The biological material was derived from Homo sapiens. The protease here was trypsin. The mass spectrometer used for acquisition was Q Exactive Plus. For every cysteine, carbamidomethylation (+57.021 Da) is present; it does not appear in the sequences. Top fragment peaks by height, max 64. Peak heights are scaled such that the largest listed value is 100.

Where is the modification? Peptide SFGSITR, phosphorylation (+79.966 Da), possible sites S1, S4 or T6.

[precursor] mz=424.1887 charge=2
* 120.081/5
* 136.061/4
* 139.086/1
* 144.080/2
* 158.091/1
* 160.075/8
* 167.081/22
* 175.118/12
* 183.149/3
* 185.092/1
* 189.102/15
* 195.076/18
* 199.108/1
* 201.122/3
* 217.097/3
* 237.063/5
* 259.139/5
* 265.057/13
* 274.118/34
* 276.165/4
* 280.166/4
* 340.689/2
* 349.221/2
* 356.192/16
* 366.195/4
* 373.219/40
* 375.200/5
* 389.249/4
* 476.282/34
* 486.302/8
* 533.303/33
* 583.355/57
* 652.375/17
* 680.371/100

The modification resides on S1; written in full, S[Phospho]FGSITR. S1 accounts for y4 at 476.282, y5 at 533.303 and y6 at 680.371, which S4 cannot do. y4 at 476.282, y5 at 533.303 and y6 at 680.371: consistent with S1, not with T6.

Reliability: secure, 99%
Explained peaks:
120.08  Imm-F
158.09  y1-NH3
175.12  y1
201.12  int(SI)
217.10  b2-H3PO4
259.14  y2-NH3
274.12  b3-H3PO4
276.17  y2
340.69  y6++
375.20  p-H3PO4++
389.25  y3
476.28  y4
533.30  y5
680.37  y6